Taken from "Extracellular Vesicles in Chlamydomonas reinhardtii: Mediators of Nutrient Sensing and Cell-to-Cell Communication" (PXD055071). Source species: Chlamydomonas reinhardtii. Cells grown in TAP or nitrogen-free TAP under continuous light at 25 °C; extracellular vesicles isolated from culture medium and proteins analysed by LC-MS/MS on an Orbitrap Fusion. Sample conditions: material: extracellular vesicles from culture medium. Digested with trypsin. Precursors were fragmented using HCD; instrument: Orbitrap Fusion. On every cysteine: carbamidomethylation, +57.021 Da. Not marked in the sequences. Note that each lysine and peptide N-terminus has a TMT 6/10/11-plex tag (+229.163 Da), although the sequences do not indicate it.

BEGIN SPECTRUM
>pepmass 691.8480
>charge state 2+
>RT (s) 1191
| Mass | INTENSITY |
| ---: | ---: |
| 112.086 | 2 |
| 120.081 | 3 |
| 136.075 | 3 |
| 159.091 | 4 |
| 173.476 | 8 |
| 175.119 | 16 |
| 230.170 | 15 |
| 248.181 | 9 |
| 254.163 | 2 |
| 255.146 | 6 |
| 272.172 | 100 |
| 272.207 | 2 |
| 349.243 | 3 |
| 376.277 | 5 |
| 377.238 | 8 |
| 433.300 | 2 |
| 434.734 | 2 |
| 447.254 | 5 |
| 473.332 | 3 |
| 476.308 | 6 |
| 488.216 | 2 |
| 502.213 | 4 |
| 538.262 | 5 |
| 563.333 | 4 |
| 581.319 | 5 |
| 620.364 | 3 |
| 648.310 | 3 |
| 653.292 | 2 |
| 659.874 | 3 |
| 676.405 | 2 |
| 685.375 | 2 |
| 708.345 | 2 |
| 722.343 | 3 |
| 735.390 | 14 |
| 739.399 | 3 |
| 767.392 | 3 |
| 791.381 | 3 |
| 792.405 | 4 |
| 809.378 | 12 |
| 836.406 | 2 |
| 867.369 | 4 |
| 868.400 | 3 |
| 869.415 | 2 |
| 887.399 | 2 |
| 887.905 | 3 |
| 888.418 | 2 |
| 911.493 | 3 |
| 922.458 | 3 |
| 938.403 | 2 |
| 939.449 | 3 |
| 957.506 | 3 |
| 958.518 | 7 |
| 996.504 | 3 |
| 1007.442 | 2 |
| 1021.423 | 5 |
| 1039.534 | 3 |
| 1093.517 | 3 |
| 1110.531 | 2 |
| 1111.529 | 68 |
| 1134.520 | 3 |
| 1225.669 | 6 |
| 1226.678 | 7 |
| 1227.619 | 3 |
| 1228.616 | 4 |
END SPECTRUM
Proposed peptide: FVSGDGFGDPR (confidence 0.99)
Mods: only the fixed ones
Error: -1.1 ppm
Bonds covered: 9 of 10
From protein: Protein kinase domain-containing protein (CHLRE_13g566450v5, A0A2K3CZC6)
Protein's organism: Chlamydomonas reinhardtii
Precursor neutral mass: 1381.681 Da
Order taken from the database: F7-G8
What each peak is: y1 = 175.12, y2 = 272.17, y6 = 648.31, b1 = 377.24, b2 = 476.31, b3 = 563.33, b4 = 620.36, b5 = 735.39, b6 = 792.41, b8 = 996.50, b9 = 1111.53, y2-H2O = 254.16, y2-NH3 = 255.15, b9-H2O = 1093.52, a1 = 349.24, imm(R-NH3) = 112.09, imm(F) = 120.08, intact tag = 230.17